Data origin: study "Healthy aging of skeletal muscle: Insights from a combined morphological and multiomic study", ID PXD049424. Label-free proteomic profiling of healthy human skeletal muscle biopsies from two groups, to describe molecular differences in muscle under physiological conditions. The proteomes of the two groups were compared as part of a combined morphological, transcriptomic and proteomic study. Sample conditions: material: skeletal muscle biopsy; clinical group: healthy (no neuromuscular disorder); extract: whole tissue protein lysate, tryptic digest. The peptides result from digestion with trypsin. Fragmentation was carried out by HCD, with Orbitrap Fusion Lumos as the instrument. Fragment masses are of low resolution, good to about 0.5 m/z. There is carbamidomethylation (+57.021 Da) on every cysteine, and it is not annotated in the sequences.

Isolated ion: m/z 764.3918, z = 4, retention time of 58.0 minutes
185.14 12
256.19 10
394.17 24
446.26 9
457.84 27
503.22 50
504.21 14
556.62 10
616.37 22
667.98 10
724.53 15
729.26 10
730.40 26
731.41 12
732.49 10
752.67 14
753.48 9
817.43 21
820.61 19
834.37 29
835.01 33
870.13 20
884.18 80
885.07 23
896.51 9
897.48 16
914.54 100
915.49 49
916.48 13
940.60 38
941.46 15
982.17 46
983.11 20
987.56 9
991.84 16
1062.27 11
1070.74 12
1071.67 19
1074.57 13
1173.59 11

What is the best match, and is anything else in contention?
KAGHPFMWNQHLGYVLTCPSNLGTGLR
Certainty: high

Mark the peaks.
446.26 y4, 503.22 y5, 616.37 y6, 730.40 y7, 817.43 y8, 914.54 y9, 457.84 y9^2, 1074.57 y10, 394.17 b4, 667.98 b11^2, 724.53 b12^2, 752.67 b13^2, 834.37 b14^2, 556.62 b14^3, 884.18 b15^2, 940.60 b16^2, 896.51 y9-H2O, 897.48 y9-NH3, 982.17 b17-H2O^2, 504.21 y5 13C, 731.41 y7 13C, 915.49 y9 13C

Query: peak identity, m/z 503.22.
The m/z 503.22 peak is y5, meaning the last 5 residues (GTGLR), charge 1+.

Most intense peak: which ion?
The identity of the m/z 914.54 peak is y9: the last 9 residues (PSNLGTGLR), charge 1+.

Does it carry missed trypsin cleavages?
Total missed: 1 (after K1).

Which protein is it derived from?
Creatine kinase M-type (CKM, P06732), residues 266 to 292.